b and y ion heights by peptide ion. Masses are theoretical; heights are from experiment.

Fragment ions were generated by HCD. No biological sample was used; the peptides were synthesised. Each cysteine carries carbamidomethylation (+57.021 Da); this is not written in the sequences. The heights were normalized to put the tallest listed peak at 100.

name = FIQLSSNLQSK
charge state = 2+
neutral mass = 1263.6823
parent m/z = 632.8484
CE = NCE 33
M/Z;INTENSITY;Annotation
147.113;5;y1
234.145;21;y2
261.160;38;b2
338.685;1;y6^2
362.203;22;y3
382.201;2;y7^2
389.218;47;b3
475.287;16;y4
502.302;4;b4
502.772;2;y9^2
589.330;16;y5
589.334;16;b5
676.362;34;y6
676.366;34;b6
763.394;100;y7
876.479;80;y8
903.493;1;b8
1004.537;47;y9
1117.621;2;y10

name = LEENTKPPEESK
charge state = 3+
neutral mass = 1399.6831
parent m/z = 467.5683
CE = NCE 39
M/Z;INTENSITY;Annotation
147.113;19;y1
234.145;20;y2
243.134;12;b2
295.145;2;y5^2
343.671;4;y6^2
363.187;7;y3
372.177;3;b3
492.230;4;y4
515.264;4;y9^2
589.283;28;y5
686.336;100;y6
814.430;7;y7

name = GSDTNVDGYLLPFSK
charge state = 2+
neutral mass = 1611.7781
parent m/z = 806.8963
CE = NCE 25
M/Z;INTENSITY;Annotation
145.061;1;b2
147.113;2;y1
234.145;7;y2
260.088;2;b3
361.135;8;b4
381.213;3;y3
475.178;5;b5
478.266;100;y4
569.811;1;y10^2
574.247;14;b6
591.350;16;y5
626.832;1;y11^2
677.356;1;y12^2
689.274;4;b7
704.434;10;y6
734.870;1;y13^2
746.295;1;b8
867.497;4;y7
909.358;3;b9
924.519;16;y8
1022.443;6;b10
1039.546;47;y9
1135.527;10;b11
1138.614;14;y10
1232.579;1;b12
1252.657;9;y11
1353.705;2;y12
1379.648;1;b13
1466.680;1;b14
1468.732;1;y13

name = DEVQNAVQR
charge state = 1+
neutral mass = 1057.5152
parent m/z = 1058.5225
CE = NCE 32
M/Z;INTENSITY;Annotation
175.119;45;y1
245.077;17;b2
303.178;11;y2
344.145;17;b3
402.246;6;y3
472.204;7;b4
473.283;17;y4
586.247;11;b5
587.326;8;y5
657.284;48;b6
756.352;7;b7
814.453;56;y7
943.496;100;y8

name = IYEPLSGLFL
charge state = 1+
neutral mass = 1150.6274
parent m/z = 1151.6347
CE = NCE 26
M/Z;INTENSITY;Annotation
277.155;7;b2
279.170;6;y2
392.254;1;y3
406.197;8;b3
503.250;8;b4
536.308;5;y5
616.334;10;b5
703.366;13;b6
746.445;100;y7
760.388;27;b7
873.472;50;b8
875.487;13;y8
1020.540;30;b9
1038.551;2;y9

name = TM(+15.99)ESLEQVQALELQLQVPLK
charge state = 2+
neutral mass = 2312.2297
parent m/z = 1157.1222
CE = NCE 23
M/Z;INTENSITY;Annotation
147.113;2;y1
249.090;4;b2
357.250;100;y3
378.133;7;b3
456.318;29;y4
465.165;6;b4
578.249;8;b5
584.377;13;y5
697.461;20;y6
707.292;14;b6
825.519;24;y7
835.350;15;b7
934.419;41;b8
938.603;21;y8
1033.081;5;y18^2
1062.477;15;b9
1067.646;32;y9
1133.514;16;b10
1180.730;23;y10
1246.598;18;b11
1251.767;23;y11
1375.641;9;b12
1379.826;36;y12
1478.894;12;y13
1488.725;6;b13
1606.953;9;y14
1616.784;5;b14
1729.868;2;b15
1735.995;5;y15
1849.079;1;y16
1857.926;3;b16
1956.995;5;b17

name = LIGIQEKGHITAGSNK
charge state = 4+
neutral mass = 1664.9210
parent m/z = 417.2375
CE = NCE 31
M/Z;INTENSITY;Annotation
147.113;88;y1
227.175;28;b2
405.209;38;y4
476.246;62;y5
480.592;63;y14^3
506.780;21;y10^2
518.286;21;y15^3
571.302;30;y11^2
577.294;100;y6
635.331;33;y12^2
690.378;19;y7
691.873;12;y13^2
720.384;49;y14^2
884.458;19;y9

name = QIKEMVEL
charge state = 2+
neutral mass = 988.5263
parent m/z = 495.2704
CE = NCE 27
M/Z;INTENSITY;Annotation
132.102;100;y1
261.145;14;y2
429.723;20;b7^2
630.328;14;b5
729.396;34;b6
858.439;26;b7

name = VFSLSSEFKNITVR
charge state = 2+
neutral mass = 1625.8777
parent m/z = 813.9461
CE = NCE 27
M/Z;INTENSITY;Annotation
175.119;14;y1
247.144;18;b2
334.176;29;b3
375.235;14;y3
488.319;5;y4
534.292;4;b5
590.820;21;y10^2
602.362;23;y5
647.362;16;y11^2
690.878;100;y12^2
730.457;23;y6
750.367;4;b7
764.412;44;y13^2
877.525;29;y7
1006.568;25;y8
1093.600;40;y9
1180.632;53;y10
1252.657;7;b11
1293.716;14;y11
1380.748;28;y12

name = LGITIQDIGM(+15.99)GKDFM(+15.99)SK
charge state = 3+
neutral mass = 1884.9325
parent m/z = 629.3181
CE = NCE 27
M/Z;INTENSITY;Annotation
147.113;19;y1
171.113;17;b2
234.145;7;y2
284.197;18;b3
385.245;14;b4
573.270;18;y10^2
630.784;19;y11^2
694.813;55;y12^2
751.355;50;y13^2
771.371;10;y6
801.879;100;y14^2
828.392;7;y7
858.421;18;y15^2
886.932;46;y16^2
1032.449;11;y9

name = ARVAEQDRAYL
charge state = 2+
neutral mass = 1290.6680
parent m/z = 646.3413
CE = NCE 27
M/Z;INTENSITY;Annotation
228.146;21;b2
295.165;20;y2
327.214;12;b3
463.744;55;b8^2
499.262;24;b9^2
522.303;88;y4
527.294;36;b5
580.794;51;b10^2
637.330;40;y5
765.389;41;y6
770.379;100;b7
894.432;14;y7
965.469;33;y8
1064.537;53;y9